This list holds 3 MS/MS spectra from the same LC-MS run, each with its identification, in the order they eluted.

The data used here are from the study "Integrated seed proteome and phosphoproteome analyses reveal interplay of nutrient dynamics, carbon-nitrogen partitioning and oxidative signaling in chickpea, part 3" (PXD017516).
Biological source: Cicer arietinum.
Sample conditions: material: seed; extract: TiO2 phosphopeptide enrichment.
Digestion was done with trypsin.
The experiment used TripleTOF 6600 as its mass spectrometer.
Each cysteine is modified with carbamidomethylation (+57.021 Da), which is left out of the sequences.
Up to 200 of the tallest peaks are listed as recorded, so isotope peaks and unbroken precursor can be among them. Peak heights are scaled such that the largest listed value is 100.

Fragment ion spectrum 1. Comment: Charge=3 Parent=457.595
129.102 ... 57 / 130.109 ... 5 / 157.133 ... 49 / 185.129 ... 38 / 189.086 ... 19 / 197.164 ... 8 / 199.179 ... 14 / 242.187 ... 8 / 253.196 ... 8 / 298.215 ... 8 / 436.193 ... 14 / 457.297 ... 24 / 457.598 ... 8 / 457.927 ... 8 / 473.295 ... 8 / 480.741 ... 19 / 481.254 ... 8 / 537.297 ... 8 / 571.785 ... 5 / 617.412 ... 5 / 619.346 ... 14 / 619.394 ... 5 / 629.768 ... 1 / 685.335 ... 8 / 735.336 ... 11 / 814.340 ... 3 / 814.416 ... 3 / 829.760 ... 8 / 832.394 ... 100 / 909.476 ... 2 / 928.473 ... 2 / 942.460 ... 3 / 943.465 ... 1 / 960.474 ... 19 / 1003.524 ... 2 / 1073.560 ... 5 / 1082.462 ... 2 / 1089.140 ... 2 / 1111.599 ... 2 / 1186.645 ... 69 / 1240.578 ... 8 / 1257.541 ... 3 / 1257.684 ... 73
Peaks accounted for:
ion	m/z
y1-H2O	129.102
a2	157.133
b2	185.129
internal IK	242.187
b3	298.215
y3	436.193
parent³⁺	457.598
y8²⁺	480.741
y9²⁺	537.297
y6	735.336
y7	832.394
y8-H2O	942.460
y8-H2O M+1	943.465
y8	960.474
y9	1073.560
y10	1186.645
y11	1257.684
Best match: IALIKPGELCEK
Match confidence: confident
Also possible: none

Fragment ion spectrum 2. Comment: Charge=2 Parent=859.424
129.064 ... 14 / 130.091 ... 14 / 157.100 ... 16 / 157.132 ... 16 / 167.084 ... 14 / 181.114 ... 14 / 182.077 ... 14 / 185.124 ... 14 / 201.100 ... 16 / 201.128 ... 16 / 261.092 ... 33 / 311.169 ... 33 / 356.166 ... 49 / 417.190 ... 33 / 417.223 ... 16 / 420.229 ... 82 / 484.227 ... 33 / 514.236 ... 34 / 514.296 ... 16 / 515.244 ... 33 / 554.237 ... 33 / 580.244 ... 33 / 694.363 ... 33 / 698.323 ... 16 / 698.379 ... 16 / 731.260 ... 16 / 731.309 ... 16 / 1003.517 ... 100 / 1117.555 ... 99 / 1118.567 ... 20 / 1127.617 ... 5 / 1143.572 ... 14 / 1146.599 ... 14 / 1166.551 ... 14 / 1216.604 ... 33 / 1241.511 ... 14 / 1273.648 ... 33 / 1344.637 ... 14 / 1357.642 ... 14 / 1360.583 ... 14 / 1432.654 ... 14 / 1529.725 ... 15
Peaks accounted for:
ion	m/z
b2	261.092
b3-H2O	356.166
y3	420.229
b5-H2O	484.227
b7-NH3	698.323
y8	1003.517
y9	1117.555
y9 M+1	1118.567
y11	1273.648
Best match: EMLAGVNPNVICCLK
Match confidence: probable
Also possible: none

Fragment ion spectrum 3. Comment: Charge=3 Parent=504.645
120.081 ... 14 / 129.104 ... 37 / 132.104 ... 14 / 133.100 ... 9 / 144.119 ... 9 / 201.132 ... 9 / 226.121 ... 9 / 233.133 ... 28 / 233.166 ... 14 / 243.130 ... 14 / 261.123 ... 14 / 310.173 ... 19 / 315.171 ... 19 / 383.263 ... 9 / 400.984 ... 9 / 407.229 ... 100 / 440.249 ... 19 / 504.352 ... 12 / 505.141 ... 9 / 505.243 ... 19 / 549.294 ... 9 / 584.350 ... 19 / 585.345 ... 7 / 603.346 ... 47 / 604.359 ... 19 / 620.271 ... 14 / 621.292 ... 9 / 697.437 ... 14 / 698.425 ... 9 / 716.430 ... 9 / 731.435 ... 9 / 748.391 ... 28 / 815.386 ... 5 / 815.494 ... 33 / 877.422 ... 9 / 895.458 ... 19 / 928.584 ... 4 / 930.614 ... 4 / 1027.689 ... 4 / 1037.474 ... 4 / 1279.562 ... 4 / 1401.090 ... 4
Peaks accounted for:
ion	m/z
internal PY	261.123
y2	310.173
y3	407.229
b6	584.350
y5	603.346
b7	697.437
y13-NH3²⁺	698.425
y6	716.430
y7	815.494
y8	928.584
Best match: VASVQVIVIPVPYK
Match confidence: probable
Also possible: none